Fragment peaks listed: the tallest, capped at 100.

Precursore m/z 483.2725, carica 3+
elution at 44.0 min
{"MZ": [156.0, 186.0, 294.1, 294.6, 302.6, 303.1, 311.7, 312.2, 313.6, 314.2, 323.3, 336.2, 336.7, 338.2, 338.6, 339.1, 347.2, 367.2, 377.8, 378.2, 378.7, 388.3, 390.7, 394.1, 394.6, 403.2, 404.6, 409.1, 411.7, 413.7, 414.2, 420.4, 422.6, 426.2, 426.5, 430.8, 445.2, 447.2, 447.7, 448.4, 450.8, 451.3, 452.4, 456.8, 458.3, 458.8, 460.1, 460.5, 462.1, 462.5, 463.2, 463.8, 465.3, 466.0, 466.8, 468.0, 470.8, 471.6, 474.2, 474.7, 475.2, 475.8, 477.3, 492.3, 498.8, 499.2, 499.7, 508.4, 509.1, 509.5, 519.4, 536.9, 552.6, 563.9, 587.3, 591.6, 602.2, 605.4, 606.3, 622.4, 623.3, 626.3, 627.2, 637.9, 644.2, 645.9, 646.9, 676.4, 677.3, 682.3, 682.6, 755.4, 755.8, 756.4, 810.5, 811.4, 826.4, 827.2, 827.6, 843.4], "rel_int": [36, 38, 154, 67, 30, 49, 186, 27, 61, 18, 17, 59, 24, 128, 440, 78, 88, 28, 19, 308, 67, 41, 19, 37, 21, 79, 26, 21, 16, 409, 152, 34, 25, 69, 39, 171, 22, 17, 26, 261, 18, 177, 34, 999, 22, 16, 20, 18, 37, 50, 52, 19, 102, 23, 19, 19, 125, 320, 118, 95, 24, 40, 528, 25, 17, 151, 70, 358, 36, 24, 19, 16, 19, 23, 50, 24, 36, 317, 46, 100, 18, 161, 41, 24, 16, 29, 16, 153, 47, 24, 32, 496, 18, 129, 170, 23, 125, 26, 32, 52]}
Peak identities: y1 +K(+304.21) at 451.3 | y2 +G at 508.4 | y3 +N at 622.4 | y3++ at 311.7 | y4++ +A at 347.2 | b2 +(+304.21)-TG at 463.2 | b3 +Y at 626.3 | b4 +E at 755.4 | b5 +A at 826.4 | b5++ at 413.7 | b6++ +N at 470.8 | b7++ +G at 499.2 | y3-NH3 at 605.4 | y4-NH3 at 676.4 | b4++ or a1 at 378.2 | precursor-H2O+++ at 477.3 | y1 13C at 452.4 | y3-NH3 13C at 606.3 | y3 13C at 623.3 | b3 13C at 627.2 | y4-NH3 13C at 677.3
Ranked matches: {"(+304.21)-TGYEANGK(+304.21)": "99%"}
Modifications: a TMTpro tag on the N-terminus and a TMTpro tag on K8 | Theoretical neutral mass: 1446.7964 Da | Precursor error: -0.5 ppm | Cleavages seen: 6 of 7 | From protein: phospholipase C (KY5_5660, A0A291QGJ5) | Position in protein: 196-203

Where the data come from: The sample was taken from Streptomyces formicae. Sample conditions: material: whole-cell biomass; medium: SFM agar; time: 5 days growth. Proteins were proteolysed with trypsin. Fragment spectra were generated by CID and measured on Orbitrap Eclipse. The fragment scans are low resolution (about ±0.5 m/z).